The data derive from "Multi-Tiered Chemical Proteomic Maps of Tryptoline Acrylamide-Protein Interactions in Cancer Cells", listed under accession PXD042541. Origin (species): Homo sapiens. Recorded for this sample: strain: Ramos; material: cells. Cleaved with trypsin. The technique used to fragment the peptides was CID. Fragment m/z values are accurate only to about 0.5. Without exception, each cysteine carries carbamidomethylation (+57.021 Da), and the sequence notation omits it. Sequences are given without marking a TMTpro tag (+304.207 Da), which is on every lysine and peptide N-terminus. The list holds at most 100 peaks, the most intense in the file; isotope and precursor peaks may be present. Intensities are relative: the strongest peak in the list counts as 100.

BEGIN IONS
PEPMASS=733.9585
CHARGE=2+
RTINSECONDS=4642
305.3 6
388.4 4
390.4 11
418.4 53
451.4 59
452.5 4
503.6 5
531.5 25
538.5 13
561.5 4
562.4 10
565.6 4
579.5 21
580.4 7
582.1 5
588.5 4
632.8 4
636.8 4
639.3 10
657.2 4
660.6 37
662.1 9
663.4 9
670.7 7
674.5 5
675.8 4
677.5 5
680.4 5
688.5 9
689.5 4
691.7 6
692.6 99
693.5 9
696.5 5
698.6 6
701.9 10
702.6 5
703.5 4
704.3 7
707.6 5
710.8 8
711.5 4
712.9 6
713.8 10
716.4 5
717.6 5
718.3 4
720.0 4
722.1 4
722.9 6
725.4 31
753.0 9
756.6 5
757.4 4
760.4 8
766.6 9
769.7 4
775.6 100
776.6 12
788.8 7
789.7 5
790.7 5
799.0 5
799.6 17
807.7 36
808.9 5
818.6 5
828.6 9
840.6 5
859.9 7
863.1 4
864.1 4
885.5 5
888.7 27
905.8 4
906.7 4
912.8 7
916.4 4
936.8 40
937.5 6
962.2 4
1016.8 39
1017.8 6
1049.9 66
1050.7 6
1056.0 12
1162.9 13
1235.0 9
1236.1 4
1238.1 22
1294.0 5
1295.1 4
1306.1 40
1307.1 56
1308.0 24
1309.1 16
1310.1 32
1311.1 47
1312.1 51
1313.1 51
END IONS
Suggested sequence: LLEDLQK
Confidence: 0.40
Also possible: ILEDLQK (0.40); LLEDIQK (0.15)
The sequence fits with Ile and with Leu.
Measured neutral mass: 1465.902 Da
Annotation for the first candidate:
* 451.4 = y1
* 579.5 = y2
* 692.6 = y3
* 807.7 = y4
* 936.8 = y5
* 1049.9 = y6
* 418.4 = b1
* 531.5 = b2
* 660.6 = b3
* 775.6 = b4
* 888.7 = b5
* 1016.8 = b6
* 561.5 = y2-18
* 790.7 = y4-17
* 390.4 = a1
* 503.6 = a2
* 725.4 = precursor-18(2+)
* 452.5 = y1 iso1
* 580.4 = y2 iso1
* 693.5 = y3 iso1
* 776.6 = b4 iso1
* 808.9 = y4 iso1
* 1017.8 = b6 iso1
* 1050.7 = y6 iso1